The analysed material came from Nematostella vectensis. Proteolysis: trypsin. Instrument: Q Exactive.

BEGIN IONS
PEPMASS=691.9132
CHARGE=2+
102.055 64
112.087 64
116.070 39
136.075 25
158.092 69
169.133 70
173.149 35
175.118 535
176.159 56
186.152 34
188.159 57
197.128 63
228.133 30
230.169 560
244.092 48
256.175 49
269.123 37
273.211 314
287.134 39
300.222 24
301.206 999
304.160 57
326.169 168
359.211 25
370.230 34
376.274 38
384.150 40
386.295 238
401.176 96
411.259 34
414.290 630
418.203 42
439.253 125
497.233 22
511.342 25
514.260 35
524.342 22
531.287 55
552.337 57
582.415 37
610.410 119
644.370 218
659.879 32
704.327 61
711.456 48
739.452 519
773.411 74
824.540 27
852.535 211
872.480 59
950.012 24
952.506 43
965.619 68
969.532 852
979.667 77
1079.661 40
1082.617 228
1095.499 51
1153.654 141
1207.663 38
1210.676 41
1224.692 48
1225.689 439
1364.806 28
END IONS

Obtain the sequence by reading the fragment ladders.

Precursor m/z = 691.9132, charge = 2+, neutral mass = 1381.812 Da.

Starting from water plus a proton (19.018), the y series reads from the C-terminus:
y1 175.118: +156.100 = R
y2 304.160: +129.042 = E
y3 418.203: +114.043 = N
y4 531.287: +113.084 = L/I
y5 644.370: +113.083 = L/I
y6 773.411: +129.041 = E
y7 872.480: +99.069 = V
y8 969.532: +97.052 = P
y9 1082.617: +113.085 = L/I
Whole peptide (MH+) minus the last y ion: 300.20 = A with the terminal +229.16

b ladder, starting at 1.007 for a proton, read from the N-terminus:
b1 301.206: +300.199 = A with the terminal +229.16
b2 414.290: +113.084 = L/I
b3 511.342: +97.052 = P
b4 610.410: +99.068 = V
b5 739.452: +129.042 = E
b6 852.535: +113.083 = L/I
b7 965.619: +113.084 = L/I
b8 1079.661: +114.042 = N
MH+ minus water minus the last b ion: 285.15 = maybe E + R, or V + W; order not shown

The peptide (tmt)-ALPVEILNER is the match, with a theoretical mass of 1381.813 Da. Caveat: nothing in these steps tells L from I.

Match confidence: confident
Peak labels: 102.055 [imm E] | 112.087 [imm R-NH3] | 158.092 [y(1)-NH3] | 169.133 [PV-CO internal] | 175.118 [y(1)] | 197.128 [PV internal] | 228.133 [LN internal] | 230.169 [whole tag] | 244.092 [NE internal] | 273.211 [a(1)] | 287.134 [y(2)-NH3] | 301.206 [b(1)] | 304.160 [y(2)] | 326.169 [PVE internal] | 386.295 [a(2)] | 401.176 [y(3)-NH3] | 414.290 [b(2)] | 418.203 [y(3)] | 439.253 [LPVE internal] | 511.342 [b(3)] | 514.260 [y(4)-NH3] | 531.287 [y(4)] | 552.337 [PVEIL internal] | 582.415 [a(4)] | 610.410 [b(4)] | 644.370 [y(5)] | 711.456 [a(5)] | 739.452 [b(5)] | 773.411 [y(6)] | 824.540 [a(6)] | 852.535 [b(6)] | 872.480 [y(7)] | 952.506 [y(8)-NH3] | 965.619 [b(7)] | 969.532 [y(8)] | 1079.661 [b(8)] | 1082.617 [y(9)]